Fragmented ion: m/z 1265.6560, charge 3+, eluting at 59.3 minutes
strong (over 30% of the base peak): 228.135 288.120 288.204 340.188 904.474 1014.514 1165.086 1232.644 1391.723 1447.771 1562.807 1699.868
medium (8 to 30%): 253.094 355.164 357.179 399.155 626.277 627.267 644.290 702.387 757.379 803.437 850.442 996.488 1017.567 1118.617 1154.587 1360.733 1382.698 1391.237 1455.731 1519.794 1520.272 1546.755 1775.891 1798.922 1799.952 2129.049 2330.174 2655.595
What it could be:
1. VQETGEIKEPLEISISQDVHDSKNTLTTGVEEIR (prob. 99%)
PTMs: none; Chemical formula: C161H268N44O61; Error: +6.3 ppm; Matched intensity: 82%; Backbone bonds with an ion: 20 of 33; From protein: Intermembrane lipid transfer protein VPS13C (VPS13C, Q709C8); Observed mass: 3793.946 Da
Interpreted peaks: 288.204 y2, 702.387 y6, 803.437 y7, 904.474 y8, 1017.567 y9, 1118.617 y10, 1232.644 y11, 1360.733 y12, 1447.771 y13, 1562.807 y14, 1699.868 y15, 850.442 y15++, 1798.922 y16, 2129.049 y19, 1165.086 y21++, 1391.237 y25++, 1455.731 y26++, 1519.794 y27++, 228.135 b2, 357.179 b3, 644.290 b6, 757.379 b7, 1014.514 b9, 1382.698 y25-NH3++, 1775.891 y32-NH3++, 626.277 b6-H2O, 627.267 b6-NH3, 996.488 b9-H2O, 2330.174 b21-H2O, 253.094 internal HD, 288.120 internal ETG, 340.188 internal EPL

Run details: Sample origin: Homo sapiens. Conditions of this sample: material: cells (anti-HA immunoprecipitate); genotype: empty vector; treatment: KRAS G12V expression; medium: DMEM high glucose with 10% FBS; extract: anti-HA pull-down, on-bead tryptic digest. Digestion was done with trypsin. Mass spectrometer Q Exactive, fragmentation HCD.